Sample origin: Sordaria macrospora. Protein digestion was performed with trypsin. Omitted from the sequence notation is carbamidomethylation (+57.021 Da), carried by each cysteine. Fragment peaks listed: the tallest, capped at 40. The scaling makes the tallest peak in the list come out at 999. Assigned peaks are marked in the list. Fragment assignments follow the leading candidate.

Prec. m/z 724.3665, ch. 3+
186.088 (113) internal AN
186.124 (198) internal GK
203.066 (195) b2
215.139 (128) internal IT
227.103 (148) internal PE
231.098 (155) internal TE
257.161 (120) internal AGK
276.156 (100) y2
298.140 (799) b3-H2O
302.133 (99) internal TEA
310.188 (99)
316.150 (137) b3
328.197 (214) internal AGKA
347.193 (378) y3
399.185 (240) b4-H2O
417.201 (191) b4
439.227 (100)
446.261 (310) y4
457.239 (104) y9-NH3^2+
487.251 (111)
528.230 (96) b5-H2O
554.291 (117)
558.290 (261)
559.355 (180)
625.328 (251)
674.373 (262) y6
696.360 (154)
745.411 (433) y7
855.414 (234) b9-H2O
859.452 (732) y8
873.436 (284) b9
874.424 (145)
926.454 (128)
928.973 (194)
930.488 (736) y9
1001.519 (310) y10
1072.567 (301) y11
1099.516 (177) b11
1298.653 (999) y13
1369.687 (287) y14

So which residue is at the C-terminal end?
K = lysine.

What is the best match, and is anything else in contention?
DSITEAGKAPEAAANADIVAEK (almost certain, 99%)

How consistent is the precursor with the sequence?
theoretical_mz=724.3657; error=+1.1 ppm.

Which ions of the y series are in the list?
y2, y3, y4, y6, y7, y8, y9, y10, y11, y13 and y14.

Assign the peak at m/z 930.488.
m/z: 930.488 | Ion: y9 | Description: the last 9 residues (ANADIVAEK), charge 1+

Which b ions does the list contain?
b2, b3, b4, b9 and b11.